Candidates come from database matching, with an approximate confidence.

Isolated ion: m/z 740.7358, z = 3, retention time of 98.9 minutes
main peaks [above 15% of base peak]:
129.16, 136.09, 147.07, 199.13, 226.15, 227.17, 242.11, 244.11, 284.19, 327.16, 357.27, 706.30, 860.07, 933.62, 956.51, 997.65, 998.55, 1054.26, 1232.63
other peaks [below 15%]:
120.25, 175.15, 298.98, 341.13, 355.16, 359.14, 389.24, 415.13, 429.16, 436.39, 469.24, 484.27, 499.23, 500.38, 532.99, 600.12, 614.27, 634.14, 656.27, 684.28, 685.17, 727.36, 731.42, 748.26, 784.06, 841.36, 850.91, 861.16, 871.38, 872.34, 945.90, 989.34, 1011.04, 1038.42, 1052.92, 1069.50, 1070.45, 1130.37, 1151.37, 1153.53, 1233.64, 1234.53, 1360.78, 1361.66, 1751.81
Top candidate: LLGAFGEATKYLDNLDAALPK
Est. probability: 99%
PTMs: none | Elemental formula: C102H162N24O31 | Calculated monoisotopic mass: 2219.1838 Da | Share of listed intensity explained: 69% | Cleavages seen: 16 of 20 | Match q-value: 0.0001 | Neutral mass: 2219.186 Da
Ions assigned:
244.11	y2+
199.13	a2+
997.65	y19++
227.17	b2+
129.16	y1-H2O+
933.62	y17++
284.19	b3+
860.07	y16++
226.15	y2-H2O+
1232.63	y11+
136.09	Y immonium
1054.26	y20++
147.07	y1+
327.16	a4+
357.27	y3+
956.51	y9+
499.23	y5+
355.16	b4+
841.36	y8+
850.91	y16-H2O++
731.42	y13++ or a8+
1233.64	y11+ 13C
727.36	y7+
614.27	y6+
1069.50	y10+
1361.66	b13-H2O+
1070.45	y10+ 13C
484.27	b5-H2O+
1360.78	y12+
500.38	y5+ 13C

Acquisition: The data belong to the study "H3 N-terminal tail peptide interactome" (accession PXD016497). The material is from Xenopus laevis. The sample: material: egg extract; extract: biotinylated H3.3 N-terminal tail peptide pull-down, streptavidin beads. Protease: trypsin. Acquisition details: instrument Orbitrap Fusion, fragmentation HCD. Expect fragment mass errors of up to 0.5 m/z.